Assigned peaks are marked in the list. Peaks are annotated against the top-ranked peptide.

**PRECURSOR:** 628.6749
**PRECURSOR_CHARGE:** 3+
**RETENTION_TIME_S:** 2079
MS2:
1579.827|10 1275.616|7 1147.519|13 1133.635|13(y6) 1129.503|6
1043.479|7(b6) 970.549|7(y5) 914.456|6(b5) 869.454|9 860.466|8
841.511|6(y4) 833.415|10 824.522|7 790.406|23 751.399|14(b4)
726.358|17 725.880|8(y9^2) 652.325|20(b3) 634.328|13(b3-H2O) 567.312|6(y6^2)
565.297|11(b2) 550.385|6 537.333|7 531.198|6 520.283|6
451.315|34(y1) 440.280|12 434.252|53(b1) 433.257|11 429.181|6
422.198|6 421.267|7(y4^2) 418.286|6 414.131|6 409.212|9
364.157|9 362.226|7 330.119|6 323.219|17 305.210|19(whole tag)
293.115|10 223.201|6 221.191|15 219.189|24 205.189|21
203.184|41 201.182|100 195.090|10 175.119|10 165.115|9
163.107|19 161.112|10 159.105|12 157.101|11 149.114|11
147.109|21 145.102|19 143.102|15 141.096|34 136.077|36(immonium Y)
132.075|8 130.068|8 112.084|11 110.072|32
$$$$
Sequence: [iTRAQ8plex]-EMSVYEAYRK[iTRAQ8plex]
Reliability: 99%
Mods: an iTRAQ 8-plex tag on the N-terminus and an iTRAQ 8-plex tag on K10
Elemental formula: C70[13C]14H134N20[15N]2O24S
Mass error: -2.3 ppm
Cleavages seen: 7 of 9
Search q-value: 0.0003
Species: Homo sapiens

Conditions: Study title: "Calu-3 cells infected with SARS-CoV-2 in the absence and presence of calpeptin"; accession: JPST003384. Sample species: Homo sapiens. Experimental condition: strain: Calu-3; material: cells. Proteolytic enzyme: trypsin. Spectra from TripleTOF 5600.